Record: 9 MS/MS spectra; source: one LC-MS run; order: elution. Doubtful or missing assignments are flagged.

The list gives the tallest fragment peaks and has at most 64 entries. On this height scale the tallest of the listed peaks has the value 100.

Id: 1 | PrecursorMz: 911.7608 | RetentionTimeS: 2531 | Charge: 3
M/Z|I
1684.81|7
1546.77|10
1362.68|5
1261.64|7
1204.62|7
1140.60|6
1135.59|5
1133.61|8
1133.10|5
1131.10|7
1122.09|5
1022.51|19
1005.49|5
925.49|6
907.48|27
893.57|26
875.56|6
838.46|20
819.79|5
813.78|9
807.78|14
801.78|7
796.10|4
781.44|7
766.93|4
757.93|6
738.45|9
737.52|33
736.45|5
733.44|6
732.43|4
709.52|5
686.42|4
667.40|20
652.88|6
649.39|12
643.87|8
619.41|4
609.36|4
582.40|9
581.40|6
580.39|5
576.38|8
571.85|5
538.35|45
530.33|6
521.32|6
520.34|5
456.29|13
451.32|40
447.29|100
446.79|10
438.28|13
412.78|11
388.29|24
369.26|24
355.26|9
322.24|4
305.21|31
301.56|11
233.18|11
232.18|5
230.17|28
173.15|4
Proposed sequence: [+304.2071]-K[+304.2071]SS[+79.9663]PSTGS[+79.9663]LDS[+79.9663]GNESK[+304.2071]
Probability: 0.35
Competing matches: [+304.2071]-K[+304.2071]SS[+79.9663]PST[+79.9663]GSLDS[+79.9663]GNESK[+304.2071] (0.30); [+304.2071]-K[+304.2071]SS[+79.9663]PS[+79.9663]TGSLDS[+79.9663]GNESK[+304.2071] (0.20)
The site of the modification is ambiguous.
Observed mass: 2732.261 Da
Fragment ions under the best match: 451.32: y1, 538.35: y2, 667.40: y3, 781.44: y4, 838.46: y5, 737.52: b1, 369.26: b1^2+, 412.78: b2^2+, 520.34: y2-18, 521.32: y2-17, 649.39: y3-18, 907.48: y6-98, 1022.51: y7-98, 1135.59: y8-98, 893.57: b3-98, 447.29: b3-98^2+, 709.52: a1, 305.21: intact tag

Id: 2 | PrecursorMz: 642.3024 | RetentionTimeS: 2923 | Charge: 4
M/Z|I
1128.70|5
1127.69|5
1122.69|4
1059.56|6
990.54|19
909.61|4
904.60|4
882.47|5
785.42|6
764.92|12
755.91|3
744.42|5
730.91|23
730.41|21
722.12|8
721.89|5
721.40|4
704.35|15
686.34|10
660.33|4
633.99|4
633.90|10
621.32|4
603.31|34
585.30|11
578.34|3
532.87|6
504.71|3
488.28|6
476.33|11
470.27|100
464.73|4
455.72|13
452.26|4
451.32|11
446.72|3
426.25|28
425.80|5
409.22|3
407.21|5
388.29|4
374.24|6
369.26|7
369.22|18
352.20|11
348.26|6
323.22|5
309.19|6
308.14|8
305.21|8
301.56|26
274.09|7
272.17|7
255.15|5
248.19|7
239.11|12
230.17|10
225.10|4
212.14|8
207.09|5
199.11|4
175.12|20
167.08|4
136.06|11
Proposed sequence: [+304.2071]-S[+79.9663]GGDTHS[+79.9663]PPRGLGPSIDTPPR via the M+1 peak
Probability: 0.95
Competing matches: none close
Bonds covered: 8 of 20 | Observed mass: 2565.180 Da (M+1 peak) | Stretches of unproven order: S1-S7, P8-G13, S15-I16
Fragment ions: 175.12: y1, 272.17: y2, 369.22: y3, 470.27: y4, 585.30: y5, 785.42: y7, 882.47: y8, 730.41: y14^2+, 255.15: y2-17, 352.20: y3-17, 452.26: y4-18, 721.40: y14-18^2+, 721.89: y14-17^2+, 764.92: y15-98^2+, 488.28: b3-98, 603.31: b4-98, 704.35: b5-98, 504.71: b7-98^2+, 199.11: internal-TP, 239.11: internal-TH, 578.34: internal-PPRGLG, 305.21: intact tag, 730.91: y14^2+ isotope

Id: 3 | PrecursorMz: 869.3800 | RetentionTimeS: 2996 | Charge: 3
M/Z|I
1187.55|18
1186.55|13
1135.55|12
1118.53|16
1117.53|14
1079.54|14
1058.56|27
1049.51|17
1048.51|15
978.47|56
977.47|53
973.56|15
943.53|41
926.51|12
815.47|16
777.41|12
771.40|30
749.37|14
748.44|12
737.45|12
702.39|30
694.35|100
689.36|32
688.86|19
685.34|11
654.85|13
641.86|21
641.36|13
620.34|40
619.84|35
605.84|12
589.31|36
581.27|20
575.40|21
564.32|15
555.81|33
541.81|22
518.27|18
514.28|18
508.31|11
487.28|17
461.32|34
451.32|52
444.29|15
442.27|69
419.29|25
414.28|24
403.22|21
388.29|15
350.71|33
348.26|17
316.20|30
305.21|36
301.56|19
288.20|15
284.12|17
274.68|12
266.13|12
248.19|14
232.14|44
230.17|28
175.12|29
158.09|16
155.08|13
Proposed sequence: [+304.2071]-SRT[+79.9663]S[+79.9663]VQT[+79.9663]EDDQLIAGQSAR
Probability: 0.90
Competing matches: none close
Bonds covered: 8 of 18 | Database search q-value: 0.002 | Observed mass: 2605.118 Da | Stretches of unproven order: S1-R2, T3-D9, G15-A18
Fragment ions: 175.12: y1, 518.27: y5, 589.31: y6, 702.39: y7, 815.47: y8, 943.53: y9, 1058.56: y10, 274.68: b2^2+, 158.09: y1-17, 926.51: y9-17, 316.20: b3-98^2+, 305.21: intact tag

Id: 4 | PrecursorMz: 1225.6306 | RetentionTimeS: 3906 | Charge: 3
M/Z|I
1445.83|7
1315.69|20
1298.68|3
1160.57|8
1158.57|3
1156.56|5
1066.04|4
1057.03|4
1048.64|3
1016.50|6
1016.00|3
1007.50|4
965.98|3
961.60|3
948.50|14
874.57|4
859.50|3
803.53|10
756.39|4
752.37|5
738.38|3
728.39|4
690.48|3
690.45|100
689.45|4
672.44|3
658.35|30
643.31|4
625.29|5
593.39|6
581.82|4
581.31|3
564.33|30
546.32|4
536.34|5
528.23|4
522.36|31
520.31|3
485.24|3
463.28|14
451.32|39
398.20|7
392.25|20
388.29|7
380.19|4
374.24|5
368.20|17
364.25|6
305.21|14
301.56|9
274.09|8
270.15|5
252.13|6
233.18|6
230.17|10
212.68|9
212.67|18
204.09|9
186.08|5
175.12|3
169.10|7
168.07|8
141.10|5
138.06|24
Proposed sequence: [+304.2071]-SATPATDGRAT[+79.9663]PATEESTVPATQSSALPAAK[+304.2071] via the M+2 peak
Probability: 0.95
Competing matches: none close
Bonds covered: 14 of 30 | Observed mass: 3673.870 Da (M+2 peak) | Stretches of unproven order: P4-D7, G8-R9, A10-V19, P20-Q23
Fragment ions: 451.32: y1, 522.36: y2, 593.39: y3, 690.45: y4, 803.53: y5, 874.57: y6, 961.60: y7, 1048.64: y8, 1445.83: y12, 392.25: b1, 463.28: b2, 564.33: b3, 948.50: b7, 581.31: b9^2+, 672.44: y4-18, 546.32: b3-18, 1315.69: b11-98, 658.35: b11-98^2+, 1016.00: b18-98^2+, 364.25: a1, 536.34: a3, 141.10: internal-PA-28, 169.10: internal-PA, 252.13: internal-ATP-18, 270.15: internal-ATP, 398.20: internal-PATQ, 485.24: internal-PATQS, 528.23: internal-PATEE, 305.21: intact tag, 581.82: b9^2+ isotope, 1016.50: b18-98^2+ isotope

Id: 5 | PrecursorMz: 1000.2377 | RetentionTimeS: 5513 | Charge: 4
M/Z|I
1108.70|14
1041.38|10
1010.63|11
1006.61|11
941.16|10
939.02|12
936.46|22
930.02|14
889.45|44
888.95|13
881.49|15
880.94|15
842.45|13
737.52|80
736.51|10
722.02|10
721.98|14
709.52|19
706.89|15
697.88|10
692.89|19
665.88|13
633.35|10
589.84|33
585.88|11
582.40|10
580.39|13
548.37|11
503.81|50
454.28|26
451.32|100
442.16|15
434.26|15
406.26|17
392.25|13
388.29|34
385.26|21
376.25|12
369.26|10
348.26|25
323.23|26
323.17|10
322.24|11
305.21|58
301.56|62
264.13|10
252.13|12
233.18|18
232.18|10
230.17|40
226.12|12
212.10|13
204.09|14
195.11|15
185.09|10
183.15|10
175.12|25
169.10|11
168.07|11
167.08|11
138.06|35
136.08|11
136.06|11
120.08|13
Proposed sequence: unassigned
Observed mass: 3996.922 Da

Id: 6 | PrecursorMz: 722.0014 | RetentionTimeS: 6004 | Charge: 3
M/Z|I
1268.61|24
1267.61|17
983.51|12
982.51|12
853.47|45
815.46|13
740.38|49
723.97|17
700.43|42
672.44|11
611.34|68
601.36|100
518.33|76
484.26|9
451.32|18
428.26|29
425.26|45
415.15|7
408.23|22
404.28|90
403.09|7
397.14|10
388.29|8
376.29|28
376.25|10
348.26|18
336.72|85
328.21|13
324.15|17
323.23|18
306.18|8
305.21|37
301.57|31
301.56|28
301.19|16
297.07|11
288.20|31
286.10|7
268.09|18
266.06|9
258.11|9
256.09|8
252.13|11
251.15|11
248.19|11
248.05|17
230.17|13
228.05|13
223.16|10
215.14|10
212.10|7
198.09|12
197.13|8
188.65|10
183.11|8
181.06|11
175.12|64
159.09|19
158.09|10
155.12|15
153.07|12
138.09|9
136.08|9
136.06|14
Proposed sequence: [+304.2071]-VNT[+79.9663]VDS[+79.9663]TELEWHIR via the M+1 peak
Probability: 0.70
Competing matches: [+304.2071]-VNT[+79.9663]VDST[+79.9663]ELEWHIR via the M+1 peak (0.30)
The site of the modification is ambiguous.
Observed mass: 2162.982 Da (M+1 peak)
Fragment ions under the best match: 175.12: y1, 288.20: y2, 425.26: y3, 611.34: y4, 306.18: y4^2+, 740.38: y5, 853.47: y6, 982.51: y7, 404.28: b1, 518.33: b2, 158.09: y1-17, 408.23: y3-17, 1267.61: y10-98, 601.36: b3-98, 700.43: b4-98, 815.46: b5-98, 376.29: a1, 223.16: internal-HI-28, 251.15: internal-HI, 324.15: internal-WH, 159.09: immonium W, 305.21: intact tag, 983.51: y7 isotope, 1268.61: y10-98 isotope

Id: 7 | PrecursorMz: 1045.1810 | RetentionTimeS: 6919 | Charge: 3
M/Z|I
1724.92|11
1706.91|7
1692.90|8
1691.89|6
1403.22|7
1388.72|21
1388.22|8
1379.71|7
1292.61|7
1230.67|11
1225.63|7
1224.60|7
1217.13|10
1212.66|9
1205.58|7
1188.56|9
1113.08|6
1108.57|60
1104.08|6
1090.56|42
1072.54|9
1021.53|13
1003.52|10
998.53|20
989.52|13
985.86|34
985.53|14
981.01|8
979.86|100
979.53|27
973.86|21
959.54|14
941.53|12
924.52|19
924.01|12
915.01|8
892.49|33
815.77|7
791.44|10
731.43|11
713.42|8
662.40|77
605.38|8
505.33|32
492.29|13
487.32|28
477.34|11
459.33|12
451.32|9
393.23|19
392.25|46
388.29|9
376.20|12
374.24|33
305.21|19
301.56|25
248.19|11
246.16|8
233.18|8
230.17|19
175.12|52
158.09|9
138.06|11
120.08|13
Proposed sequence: [+304.2071]-SLPELDRDK[+304.2071]S[+79.9663]DS[+79.9663]ETEGLVFAR via the M+1 peak
Probability: 0.80
Competing matches: [+304.2071]-S[+79.9663]LPELDRDK[+304.2071]SDS[+79.9663]ETEGLVFAR via the M+1 peak (0.20)
The site of the modification is ambiguous.
Observed mass: 3132.521 Da (M+1 peak)
Fragment ions under the best match: 175.12: y1, 246.16: y2, 393.23: y3, 492.29: y4, 605.38: y5, 662.40: y6, 791.44: y7, 892.49: y8, 1021.53: y9, 392.25: b1, 505.33: b2, 731.43: b4, 959.54: b6, 1230.67: b8, 158.09: y1-17, 376.20: y3-17, 1003.52: y9-18, 1090.56: y10-98, 1205.58: y11-98, 487.32: b2-18, 713.42: b4-18, 941.53: b6-18, 1212.66: b8-18, 924.01: b11-98^2+, 477.34: a2, 120.08: immonium F, 305.21: intact tag, 924.52: b11-98^2+ isotope

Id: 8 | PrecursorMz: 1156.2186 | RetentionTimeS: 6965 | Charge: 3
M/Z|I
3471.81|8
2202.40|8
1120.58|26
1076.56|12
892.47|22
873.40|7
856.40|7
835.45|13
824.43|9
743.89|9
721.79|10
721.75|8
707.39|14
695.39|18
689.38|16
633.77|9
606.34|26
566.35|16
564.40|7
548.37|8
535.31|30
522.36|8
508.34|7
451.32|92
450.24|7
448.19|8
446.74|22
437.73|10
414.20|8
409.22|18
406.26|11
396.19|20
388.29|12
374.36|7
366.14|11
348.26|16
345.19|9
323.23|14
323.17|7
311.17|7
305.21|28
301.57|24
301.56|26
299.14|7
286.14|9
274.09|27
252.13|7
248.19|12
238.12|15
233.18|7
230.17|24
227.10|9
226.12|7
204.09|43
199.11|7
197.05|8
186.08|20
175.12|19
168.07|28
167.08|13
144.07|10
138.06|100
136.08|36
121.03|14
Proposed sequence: [+304.2071]-TEATQGLDY[+79.9663]VPSAGTIS[+79.9663]PTSSLEEDK[+304.2071] via the M+2 peak
Probability: 0.15
Competing matches: [+304.2071]-TEATQGLDYVPS[+79.9663]AGTIS[+79.9663]PTSSLEEDK[+304.2071] via the M+2 peak (0.10); [+304.2071]-TEATQGLDYVPSAGTIS[+79.9663]PTS[+79.9663]SLEEDK[+304.2071] via the M+2 peak (0.10); [+304.2071]-TEATQGLDYVPSAGTIS[+79.9663]PTSS[+79.9663]LEEDK[+304.2071] via the M+2 peak (0.05)
The site of the modification is ambiguous.
Observed mass: 3465.634 Da (M+2 peak)
Fragment ions under the best match: 451.32: y1, 566.35: y2, 695.39: y3, 824.43: y4, 406.26: b1, 535.31: b2, 606.34: b3, 707.39: b4, 835.45: b5, 892.47: b6, 1120.58: b8, 689.38: b4-18, 286.14: internal-GLD, 414.20: internal-QGLD, 136.08: immonium Y, 305.21: intact tag

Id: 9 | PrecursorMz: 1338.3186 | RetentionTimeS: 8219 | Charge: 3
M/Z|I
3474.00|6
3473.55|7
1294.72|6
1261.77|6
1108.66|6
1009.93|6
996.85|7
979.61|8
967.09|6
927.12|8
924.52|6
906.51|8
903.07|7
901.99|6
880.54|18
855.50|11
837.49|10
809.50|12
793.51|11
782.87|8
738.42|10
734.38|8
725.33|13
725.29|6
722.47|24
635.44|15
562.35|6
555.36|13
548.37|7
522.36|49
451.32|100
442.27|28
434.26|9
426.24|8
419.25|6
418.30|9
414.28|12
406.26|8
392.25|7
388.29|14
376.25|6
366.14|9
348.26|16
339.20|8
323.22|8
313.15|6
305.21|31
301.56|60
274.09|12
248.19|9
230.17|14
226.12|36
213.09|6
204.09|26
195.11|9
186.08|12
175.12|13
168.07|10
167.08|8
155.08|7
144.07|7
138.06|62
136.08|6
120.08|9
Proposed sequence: [+304.2071]-HLSNVS[+79.9663]S[+79.9663]TGSIDMVDSPQLATLADEVSASLAK[+304.2071] via the M+1 peak
Probability: 0.15
Competing matches: [+304.2071]-HLSNVS[+79.9663]STGS[+79.9663]IDMVDSPQLATLADEVSASLAK[+304.2071] via the M+1 peak (0.10); [+304.2071]-HLS[+79.9663]NVSSTGS[+79.9663]IDMVDSPQLATLADEVSASLAK[+304.2071] via the M+1 peak (0.10); [+304.2071]-HLS[+79.9663]NVSS[+79.9663]TGSIDMVDSPQLATLADEVSASLAK[+304.2071] via the M+1 peak (0.10)
The site of the modification is ambiguous.
Observed mass: 4011.934 Da (M+1 peak)
Fragment ions under the best match: 451.32: y1, 522.36: y2, 635.44: y3, 722.47: y4, 793.51: y5, 880.54: y6, 979.61: y7, 1108.66: y8, 1294.72: y10, 442.27: b1, 555.36: b2, 855.50: b5, 738.42: b4-18, 837.49: b5-18, 419.25: b5-18^2+, 924.52: b6-98, 782.87: b12-98^2+, 414.28: a1, 313.15: internal-SPQ, 339.20: internal-PQL, 426.24: internal-SPQL, 305.21: intact tag

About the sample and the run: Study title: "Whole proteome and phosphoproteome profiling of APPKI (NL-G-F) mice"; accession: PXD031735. The sample comes from Mus musculus. The sample: material: brain. Proteins were subjected to digestion with trypsin. The fragmentation method was HCD, and the measurements were made on Q Exactive HF.